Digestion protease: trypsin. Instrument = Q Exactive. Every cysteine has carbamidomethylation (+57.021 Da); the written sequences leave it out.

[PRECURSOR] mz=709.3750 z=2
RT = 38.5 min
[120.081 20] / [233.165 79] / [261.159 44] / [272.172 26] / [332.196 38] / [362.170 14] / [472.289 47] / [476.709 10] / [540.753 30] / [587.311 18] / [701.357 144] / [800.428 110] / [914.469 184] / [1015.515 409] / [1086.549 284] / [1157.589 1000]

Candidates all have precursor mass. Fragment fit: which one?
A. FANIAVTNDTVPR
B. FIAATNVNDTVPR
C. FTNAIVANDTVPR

Answer: B

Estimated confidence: high
Labelled peaks: y2 272.172; y4 472.289; y5 587.311; y6 701.357; y7 800.428; y8 914.469; y9 1015.515; y10 1086.549; y11 1157.589; b2 261.159; b3 332.196; a2 233.165; imm F 120.081